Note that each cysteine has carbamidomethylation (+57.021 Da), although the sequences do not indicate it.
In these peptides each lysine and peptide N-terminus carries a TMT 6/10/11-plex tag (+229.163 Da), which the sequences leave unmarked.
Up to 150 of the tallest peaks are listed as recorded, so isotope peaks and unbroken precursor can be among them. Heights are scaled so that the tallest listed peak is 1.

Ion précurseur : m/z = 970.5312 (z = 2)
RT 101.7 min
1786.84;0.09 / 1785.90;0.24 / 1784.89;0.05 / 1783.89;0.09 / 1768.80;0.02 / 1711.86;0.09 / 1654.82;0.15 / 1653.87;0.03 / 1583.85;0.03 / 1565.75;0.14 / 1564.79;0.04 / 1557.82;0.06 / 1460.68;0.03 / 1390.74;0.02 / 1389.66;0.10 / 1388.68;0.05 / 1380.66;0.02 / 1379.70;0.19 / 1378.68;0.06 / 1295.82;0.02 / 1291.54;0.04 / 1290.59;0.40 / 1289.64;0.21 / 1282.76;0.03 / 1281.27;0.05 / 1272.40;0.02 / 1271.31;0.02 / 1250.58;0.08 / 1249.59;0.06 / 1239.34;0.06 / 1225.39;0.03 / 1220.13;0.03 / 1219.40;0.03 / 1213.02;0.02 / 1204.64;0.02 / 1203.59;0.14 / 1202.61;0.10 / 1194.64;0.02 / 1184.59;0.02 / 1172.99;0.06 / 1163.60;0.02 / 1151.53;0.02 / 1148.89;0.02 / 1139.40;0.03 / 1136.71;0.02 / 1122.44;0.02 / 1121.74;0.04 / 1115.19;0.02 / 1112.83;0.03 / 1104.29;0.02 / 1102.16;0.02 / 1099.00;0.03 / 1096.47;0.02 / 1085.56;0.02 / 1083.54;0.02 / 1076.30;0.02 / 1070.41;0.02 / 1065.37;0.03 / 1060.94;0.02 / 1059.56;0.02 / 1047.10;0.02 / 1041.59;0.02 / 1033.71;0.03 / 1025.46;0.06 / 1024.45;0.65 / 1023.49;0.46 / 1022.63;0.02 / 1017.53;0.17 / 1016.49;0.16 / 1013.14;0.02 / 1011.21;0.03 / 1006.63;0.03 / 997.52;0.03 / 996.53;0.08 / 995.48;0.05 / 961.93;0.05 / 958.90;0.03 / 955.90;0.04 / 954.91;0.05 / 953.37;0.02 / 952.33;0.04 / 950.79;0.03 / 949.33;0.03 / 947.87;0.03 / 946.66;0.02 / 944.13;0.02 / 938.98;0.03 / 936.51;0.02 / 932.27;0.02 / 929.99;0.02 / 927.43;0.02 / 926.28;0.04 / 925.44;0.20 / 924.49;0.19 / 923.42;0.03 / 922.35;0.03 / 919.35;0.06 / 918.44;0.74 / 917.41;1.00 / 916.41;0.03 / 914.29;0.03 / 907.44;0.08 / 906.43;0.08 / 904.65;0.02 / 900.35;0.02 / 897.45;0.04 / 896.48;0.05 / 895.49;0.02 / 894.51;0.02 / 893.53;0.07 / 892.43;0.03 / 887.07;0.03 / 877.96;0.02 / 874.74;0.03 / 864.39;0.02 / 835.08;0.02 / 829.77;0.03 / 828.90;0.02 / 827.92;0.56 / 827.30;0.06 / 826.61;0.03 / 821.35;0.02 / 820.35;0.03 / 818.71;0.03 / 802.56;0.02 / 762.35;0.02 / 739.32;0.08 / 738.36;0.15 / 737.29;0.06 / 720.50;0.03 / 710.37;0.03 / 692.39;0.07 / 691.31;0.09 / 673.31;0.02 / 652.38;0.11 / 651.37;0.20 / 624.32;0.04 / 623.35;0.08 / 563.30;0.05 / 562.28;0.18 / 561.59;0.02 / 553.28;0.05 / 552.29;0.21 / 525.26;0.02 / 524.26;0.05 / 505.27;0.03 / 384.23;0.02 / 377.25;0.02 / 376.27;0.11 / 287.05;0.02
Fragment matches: y1 376.27, y2 505.27, y3 562.28, y4 691.31, y5 820.35, y6 917.41, y7 1016.49, y8 1202.61, y9 1289.64, y10 1388.68, y13 1653.87, y13(2+) 827.92, b1 287.05, b2 384.23, b4 552.29, b5 651.37, b6 738.36, b7 924.49, b8 1023.49, b10 1249.59, b11 1378.68, b13 1564.79, y4-18 673.31, y8-18 1184.59, b7-18 906.43, a4 524.26, a5 623.35, a6 710.37, a7 896.48, y1 iso1 377.25, b4 iso1 553.28, y3 iso1 563.30, b5 iso1 652.38, b6 iso1 739.32, y5 iso1 821.35, y6 iso1 918.44
Top hit: GPPAVSWVPEEGEK (99%)
Mods: only the fixed ones
Elemental formula: C83[13C]8H140N18[15N]2O26
Mass error: +1.1 ppm
Matched intensity: 48%
Cleavages seen: 12 of 13
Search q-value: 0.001
Taxon: Homo sapiens
Precursor neutral mass: 1939.048 Da
Residues whose order the peaks leave open: P3-A4

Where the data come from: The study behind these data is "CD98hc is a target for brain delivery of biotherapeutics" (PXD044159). The analysed material came from Homo sapiens. The protein sample was treated with trypsin for digestion. Acquisition: CID on Orbitrap Fusion. Fragment masses are of low resolution, good to about 0.5 m/z.